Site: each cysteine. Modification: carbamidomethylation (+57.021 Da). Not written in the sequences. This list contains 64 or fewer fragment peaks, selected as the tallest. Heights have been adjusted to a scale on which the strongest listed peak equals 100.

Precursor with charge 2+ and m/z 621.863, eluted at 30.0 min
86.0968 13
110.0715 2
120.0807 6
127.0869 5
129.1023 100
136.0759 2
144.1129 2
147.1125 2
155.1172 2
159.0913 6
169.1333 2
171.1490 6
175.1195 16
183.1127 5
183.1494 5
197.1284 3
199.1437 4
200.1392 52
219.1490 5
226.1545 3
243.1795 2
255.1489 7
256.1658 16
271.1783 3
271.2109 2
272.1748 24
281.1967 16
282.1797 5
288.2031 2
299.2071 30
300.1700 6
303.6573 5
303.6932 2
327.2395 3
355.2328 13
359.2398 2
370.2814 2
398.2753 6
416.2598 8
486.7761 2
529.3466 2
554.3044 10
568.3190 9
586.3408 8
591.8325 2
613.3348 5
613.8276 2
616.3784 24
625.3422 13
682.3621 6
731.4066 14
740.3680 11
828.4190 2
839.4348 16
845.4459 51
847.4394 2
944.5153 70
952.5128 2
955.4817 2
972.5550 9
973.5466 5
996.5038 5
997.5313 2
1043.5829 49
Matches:
1. AKVVNDSLGALR (prob. 0.99)
Modified residues: none
Molecular formula: C53H95N17O17
Monoisotopic mass: 1241.7092 Da
Share of listed intensity explained: 57%
Backbone bonds with an ion: 11 of 11
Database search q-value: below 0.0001
Order not shown by the fragments: none
Interpreted peaks:
86.0968: imm. L/I
171.1490: int. VV-CO
175.1195: y1
183.1127: b2-NH3
199.1437: int. VV
200.1392: b2
271.1783: y2-NH3
271.2109: a3
281.1967: b3-H2O
282.1797: b3-NH3
288.2031: y2
299.2071: b3
327.2395: int. KVV
355.2328: int. LGAL
359.2398: y3
370.2814: a4
398.2753: b4
416.2598: y4
529.3466: y5
586.3408: y11 2+
616.3784: y6
731.4066: y7
828.4190: y8-NH3
845.4459: y8
944.5153: y9
1043.5829: y10

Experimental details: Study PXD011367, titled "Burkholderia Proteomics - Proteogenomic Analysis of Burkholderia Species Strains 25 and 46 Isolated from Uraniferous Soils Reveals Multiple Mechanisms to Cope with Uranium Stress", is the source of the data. The specimen is from Burkholderia sp. H5.7(2011). Recorded for this sample: strain: SRS-46; genome: SAMN08567954; material: cells; treatment: uranyl nitrate; dose: 1000 µM uranium; time: 1 day; medium: 4 M medium with 0.04% yeast extract. Digestion of the proteins employed trypsin. Which instrument? Q Exactive.